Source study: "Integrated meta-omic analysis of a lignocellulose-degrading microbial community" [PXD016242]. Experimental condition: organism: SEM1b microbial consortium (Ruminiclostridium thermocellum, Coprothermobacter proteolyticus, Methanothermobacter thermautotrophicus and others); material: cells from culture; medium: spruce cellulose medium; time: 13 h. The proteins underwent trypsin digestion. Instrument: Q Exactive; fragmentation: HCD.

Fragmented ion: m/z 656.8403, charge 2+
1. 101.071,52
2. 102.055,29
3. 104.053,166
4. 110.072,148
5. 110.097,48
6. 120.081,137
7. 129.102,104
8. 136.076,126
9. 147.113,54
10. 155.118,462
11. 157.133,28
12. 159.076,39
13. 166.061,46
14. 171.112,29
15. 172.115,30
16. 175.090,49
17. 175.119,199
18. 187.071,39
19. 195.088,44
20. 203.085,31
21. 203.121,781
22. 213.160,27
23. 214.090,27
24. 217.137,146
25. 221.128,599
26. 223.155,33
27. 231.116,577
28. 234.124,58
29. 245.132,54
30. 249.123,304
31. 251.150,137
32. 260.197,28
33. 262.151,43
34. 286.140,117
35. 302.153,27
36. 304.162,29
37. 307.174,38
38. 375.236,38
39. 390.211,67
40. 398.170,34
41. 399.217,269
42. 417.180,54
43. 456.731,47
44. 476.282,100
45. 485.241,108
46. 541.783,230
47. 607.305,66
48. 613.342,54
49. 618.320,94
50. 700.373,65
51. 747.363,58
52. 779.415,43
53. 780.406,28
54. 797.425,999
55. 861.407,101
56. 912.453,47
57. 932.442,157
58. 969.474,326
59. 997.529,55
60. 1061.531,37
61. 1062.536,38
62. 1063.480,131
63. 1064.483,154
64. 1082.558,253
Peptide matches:
1) VMIGDPSHTLSR 99%
Mods: none
Formula: C55H93N17O18S
Mass error: +4.2 ppm
Backbone bonds with an ion: 11 of 11
From protein: Alkyl hydroperoxide reductase C (Cthe_1965, A3DGV4)
Residues: 95-106
Protein's organism: Acetivibrio thermocellus
Observed mass: 1311.666 Da
Peptide ends: one end was not made by the enzyme
Assignments:
175.119  y1
262.151  y2
375.236  y3
476.282  y4
613.342  y5
700.373  y6
797.425  y7
399.217  y7^2+
912.453  y8
456.731  y8^2+
969.474  y9
485.241  y9^2+
1082.558  y10
541.783  y10^2+
607.305  y11^2+
231.116  b2
779.415  y7-H2O
780.406  y7-NH3
390.211  y7-H2O^2+
203.121  a2
171.112  IG internal
217.137  MI-CO internal
245.132  MI internal
286.140  IGD internal
302.153  MIG internal
417.180  MIGD internal
104.053  imm M
110.072  imm H